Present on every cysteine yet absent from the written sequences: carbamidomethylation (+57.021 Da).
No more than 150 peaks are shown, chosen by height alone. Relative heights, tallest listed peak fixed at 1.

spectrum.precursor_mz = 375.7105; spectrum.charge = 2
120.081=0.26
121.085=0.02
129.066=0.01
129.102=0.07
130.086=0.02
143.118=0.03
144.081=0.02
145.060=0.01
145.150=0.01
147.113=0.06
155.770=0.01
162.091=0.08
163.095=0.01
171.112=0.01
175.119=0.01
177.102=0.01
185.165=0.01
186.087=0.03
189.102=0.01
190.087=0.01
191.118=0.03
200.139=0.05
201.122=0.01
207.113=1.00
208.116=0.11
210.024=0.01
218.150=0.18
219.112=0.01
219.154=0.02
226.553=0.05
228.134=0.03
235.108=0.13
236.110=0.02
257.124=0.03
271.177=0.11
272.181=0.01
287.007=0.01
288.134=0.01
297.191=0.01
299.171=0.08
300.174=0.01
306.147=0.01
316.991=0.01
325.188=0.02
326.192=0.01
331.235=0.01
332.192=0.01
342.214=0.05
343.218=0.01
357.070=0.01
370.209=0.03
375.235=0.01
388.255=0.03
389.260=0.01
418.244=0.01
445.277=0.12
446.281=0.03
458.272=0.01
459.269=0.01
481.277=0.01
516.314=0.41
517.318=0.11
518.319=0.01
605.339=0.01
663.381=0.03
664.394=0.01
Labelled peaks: 147.11: y1 +K, 218.15: y2 +A, 331.24: y3 +I, 388.26: y4 +G, 445.28: y5 +G, 516.31: y6 +A, 663.38: y7 +F, 332.19: y7++, 235.11: b2 +SF, 306.15: b3 +A, 129.10: y1-H2O, 130.09: y1-NH3, 200.14: y2-H2O, 201.12: y2-NH3, 288.13: b3-H2O, 207.11: a2, 129.07: AG internal, 143.12: GI-CO internal, 171.11: GI internal, 186.09: AGG internal, 191.12: FA-CO internal, 219.11: FA internal, 228.13: GGI internal, 299.17: AGGI internal, 120.08: immonium F, 121.09: immonium F M+1, 208.12: a2 M+1, 219.15: y2 M+1, 236.11: b2 M+1, 300.17: AGGI internal M+1, 389.26: y4 M+1, 446.28: y5 M+1, 517.32: y6 M+1, 518.32: y6 M+2
Hits:
1. SFAGGIAK - 0.99
PTMs: none
Calculated mass: 749.4072 Da
Bonds covered: 7 of 7
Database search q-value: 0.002
Measured neutral mass: 749.406 Da
Order not shown by the fragments: none

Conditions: Experimental condition: organism: Fervidobacterium sp; strain: DSM 21710; genome: CP126500. Proteins were cut into peptides with trypsin. Instrument used: Orbitrap Exploris 480.